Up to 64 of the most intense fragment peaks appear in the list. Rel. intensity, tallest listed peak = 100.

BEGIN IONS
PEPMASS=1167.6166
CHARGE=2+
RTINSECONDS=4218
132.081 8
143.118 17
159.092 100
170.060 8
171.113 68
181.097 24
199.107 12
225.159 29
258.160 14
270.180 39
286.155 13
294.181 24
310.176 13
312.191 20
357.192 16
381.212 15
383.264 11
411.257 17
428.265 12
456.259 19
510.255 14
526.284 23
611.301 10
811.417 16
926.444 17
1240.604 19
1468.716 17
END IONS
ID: VAVWPTLVDINSLDSLTEAYK
Estimated probability: 99%
Molecular formula: C107H168N24O34
Calculated mass: 2333.2155 Da
Mass error: +1.4 ppm
Share of listed intensity explained: 91%
Cleavages seen: 11 of 20
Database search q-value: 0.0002
Measured neutral mass: 2333.219 Da
Specificity: one end was not made by the enzyme
Labelled peaks: a2 at 143.118, Imm-W at 159.092, b2 at 171.113, PT-H2O internal at 181.097, PT internal at 199.107, VW-CO internal at 258.160, b3 at 270.180, VW internal at 286.155, PTL-H2O internal at 294.181, y2 at 310.176, PTL internal at 312.191, AVW internal at 357.192, y3 at 381.212, PTLV internal at 411.257, a4 at 428.265, b4 at 456.259, y4 at 510.255, PTLVD internal at 526.284, y5 at 611.301, y7 at 811.417, y8 at 926.444, y11 at 1240.604, y13 at 1468.716

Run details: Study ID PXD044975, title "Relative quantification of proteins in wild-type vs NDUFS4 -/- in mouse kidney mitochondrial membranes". Derived from Mus musculus. Sample details: material: kidney mitochondrial membranes; genotype: wild type; health: healthy; time: age 4-5 weeks. The sample was digested using trypsin. The fragmentation method was HCD, and the measurements were made on Q Exactive HF.